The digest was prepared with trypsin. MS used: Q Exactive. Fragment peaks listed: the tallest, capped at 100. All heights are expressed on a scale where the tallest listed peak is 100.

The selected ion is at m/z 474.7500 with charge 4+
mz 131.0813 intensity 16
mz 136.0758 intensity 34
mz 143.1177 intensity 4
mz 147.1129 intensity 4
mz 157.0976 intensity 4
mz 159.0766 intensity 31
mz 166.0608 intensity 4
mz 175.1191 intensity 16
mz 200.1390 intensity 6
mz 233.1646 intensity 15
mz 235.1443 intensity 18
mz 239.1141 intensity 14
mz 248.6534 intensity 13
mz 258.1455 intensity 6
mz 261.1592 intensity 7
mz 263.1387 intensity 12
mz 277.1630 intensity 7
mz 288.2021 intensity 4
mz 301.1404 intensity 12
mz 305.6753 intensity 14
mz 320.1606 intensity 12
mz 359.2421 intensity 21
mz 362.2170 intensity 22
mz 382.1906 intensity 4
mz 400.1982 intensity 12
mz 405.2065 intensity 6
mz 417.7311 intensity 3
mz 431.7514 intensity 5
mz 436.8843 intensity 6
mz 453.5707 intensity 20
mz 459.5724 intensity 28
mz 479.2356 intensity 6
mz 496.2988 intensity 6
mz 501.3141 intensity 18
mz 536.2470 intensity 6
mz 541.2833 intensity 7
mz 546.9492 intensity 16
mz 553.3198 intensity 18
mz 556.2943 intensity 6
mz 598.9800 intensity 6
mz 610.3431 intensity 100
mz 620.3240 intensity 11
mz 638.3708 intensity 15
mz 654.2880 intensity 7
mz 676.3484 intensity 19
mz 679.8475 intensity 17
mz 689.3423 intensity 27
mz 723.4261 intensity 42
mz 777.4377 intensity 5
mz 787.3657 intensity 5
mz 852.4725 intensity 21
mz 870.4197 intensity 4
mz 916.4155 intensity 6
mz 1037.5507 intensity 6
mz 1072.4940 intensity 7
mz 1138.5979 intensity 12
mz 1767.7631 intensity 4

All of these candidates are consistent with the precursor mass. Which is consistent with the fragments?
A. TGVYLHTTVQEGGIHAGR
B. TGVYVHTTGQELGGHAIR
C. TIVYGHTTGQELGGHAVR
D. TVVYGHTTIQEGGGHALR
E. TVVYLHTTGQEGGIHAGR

The answer is B, TGVYVHTTGQELGGHAIR. Counting the matched b and y ions gives 9 for A, 20 for B, 2 for C, 14 for D and 6 for E.

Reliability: almost certain, 99%
Annotation:
175.12  y1
288.20  y2
359.24  y3
496.30  y4
248.65  y4^2
553.32  y5
277.16  y5^2
610.34  y6
305.68  y6^2
723.43  y7
362.22  y7^2
852.47  y8
1037.55  y10
1138.60  y11
620.32  y12^2
459.57  y13^3
546.95  y15^3
598.98  y17^3
159.08  b2
258.15  b3
417.73  y8-H2O^2
679.85  y13-H2O^2
131.08  a2
157.10  int(GV)
235.14  int(VY-CO)
239.11  int(HT)
263.14  int(VY)
320.16  int(GVY)
400.20  int(YVH)
136.08  Y immonium